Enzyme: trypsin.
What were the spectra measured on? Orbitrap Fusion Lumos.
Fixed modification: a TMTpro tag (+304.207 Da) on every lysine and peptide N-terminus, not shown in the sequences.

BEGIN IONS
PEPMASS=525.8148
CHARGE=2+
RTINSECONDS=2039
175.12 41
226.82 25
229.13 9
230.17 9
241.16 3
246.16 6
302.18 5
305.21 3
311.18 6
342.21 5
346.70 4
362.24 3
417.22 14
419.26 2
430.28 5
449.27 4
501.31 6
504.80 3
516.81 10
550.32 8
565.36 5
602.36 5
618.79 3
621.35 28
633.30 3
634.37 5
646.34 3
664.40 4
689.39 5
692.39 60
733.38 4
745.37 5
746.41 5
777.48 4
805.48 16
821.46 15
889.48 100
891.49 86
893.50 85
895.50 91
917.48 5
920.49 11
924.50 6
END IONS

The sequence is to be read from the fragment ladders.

The 2+ precursor ion, m/z 525.8148, has neutral mass 1049.615 Da.

y-ion series, C-terminus onward, starting at 19.018 (water plus a proton):
y1 175.12: +156.10 = R
y2 246.16: +71.04 = A
y4 430.28: +184.12 = a gap that could be A + L/I
y5 501.31: +71.03 = A
y6 602.36: +101.05 = T
y7 689.39: +87.03 = S
The whole peptide (MH+) lies 361.23 above the last y ion, matching G with the terminal +304.21

Series: b; read from: N-terminus; start: a proton (1.007):
b1 362.24: +361.23 = G with the terminal +304.21
b2 449.27: +87.03 = S
b3 550.32: +101.05 = T
b4 621.35: +71.03 = A
b5 692.39: +71.04 = A
b6 805.48: +113.09 = L/I
Mass difference, last b ion to MH+ minus H2O: 227.13 = a gap that could be A + R, or L/I + N, or Q + V

The matched peptide reads GSTAALAR and has a calculated mass of 1049.615 Da. Telling L from I takes more than these masses.

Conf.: secure
What each peak is: b5 at 692.39 | y1 at 175.12 | b4 at 621.35 | b6 at 805.48 | p-H2O++ at 516.81 | y2-NH3 at 229.13 | b3 at 550.32 | y5 at 501.31 | y2 at 246.16 | y3-NH3 at 342.21 | y7 at 689.39 | y6 at 602.36 | y4 at 430.28 | a5 at 664.40 | b2 at 449.27 | a6 at 777.48 | b1 at 362.24 | whole tag at 305.21